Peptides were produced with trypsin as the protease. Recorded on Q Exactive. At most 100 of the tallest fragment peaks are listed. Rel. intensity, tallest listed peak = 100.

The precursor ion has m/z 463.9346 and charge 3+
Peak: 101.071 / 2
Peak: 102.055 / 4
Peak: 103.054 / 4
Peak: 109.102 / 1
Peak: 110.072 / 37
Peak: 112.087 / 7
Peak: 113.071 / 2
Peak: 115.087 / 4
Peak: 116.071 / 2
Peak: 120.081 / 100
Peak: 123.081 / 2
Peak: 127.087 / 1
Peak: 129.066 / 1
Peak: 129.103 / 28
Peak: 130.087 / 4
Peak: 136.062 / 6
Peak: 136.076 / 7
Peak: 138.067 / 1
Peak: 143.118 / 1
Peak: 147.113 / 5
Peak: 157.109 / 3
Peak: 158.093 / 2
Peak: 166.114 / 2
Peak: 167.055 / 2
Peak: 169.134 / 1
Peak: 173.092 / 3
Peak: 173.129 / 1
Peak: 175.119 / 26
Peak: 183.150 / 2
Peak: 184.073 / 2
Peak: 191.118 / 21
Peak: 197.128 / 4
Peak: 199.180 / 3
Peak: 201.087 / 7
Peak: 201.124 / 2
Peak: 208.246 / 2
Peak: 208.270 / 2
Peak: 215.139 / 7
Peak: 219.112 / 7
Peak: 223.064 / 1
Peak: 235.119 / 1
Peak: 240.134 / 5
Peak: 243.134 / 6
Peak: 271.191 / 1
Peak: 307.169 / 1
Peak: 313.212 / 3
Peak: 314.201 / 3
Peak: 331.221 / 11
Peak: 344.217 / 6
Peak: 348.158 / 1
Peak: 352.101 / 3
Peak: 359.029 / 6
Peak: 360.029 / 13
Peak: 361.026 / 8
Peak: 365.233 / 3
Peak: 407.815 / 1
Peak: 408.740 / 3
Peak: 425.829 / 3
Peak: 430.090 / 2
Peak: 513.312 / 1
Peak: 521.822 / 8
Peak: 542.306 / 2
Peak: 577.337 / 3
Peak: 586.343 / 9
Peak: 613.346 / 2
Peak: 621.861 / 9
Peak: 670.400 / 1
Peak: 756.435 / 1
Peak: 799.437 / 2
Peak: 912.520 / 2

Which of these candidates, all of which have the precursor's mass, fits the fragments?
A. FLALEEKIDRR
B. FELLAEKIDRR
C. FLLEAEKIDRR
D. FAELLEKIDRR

D. Matched fragment ions of the b and y series: 6 for A, 6 for B, 6 for C and 10 for D.

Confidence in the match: very strong
Identified fragments:
m/z 120.081: Imm-F
m/z 175.119: y1
m/z 191.118: a2
m/z 331.221: y2
m/z 586.343: y9++
m/z 621.861: y10++
m/z 521.822: y8++
m/z 219.112: b2
m/z 201.087: internal-AE
m/z 112.087: Imm-R-NH3
m/z 215.139: internal-EL-CO
m/z 243.134: internal-EL
m/z 344.217: y5++
m/z 102.055: Imm-E
m/z 408.740: y6++
m/z 577.337: y9-H2O++
m/z 313.212: y2-H2O
m/z 157.109: y1-H2O
m/z 173.092: internal-AE-CO
m/z 158.093: y1-NH3
m/z 166.114: y2++
m/z 912.520: y7-NH3
m/z 542.306: y4-NH3
m/z 799.437: y6-NH3
m/z 613.346: y10-NH3++
m/z 670.400: y5-NH3
m/z 348.158: b3
m/z 513.312: y8-NH3++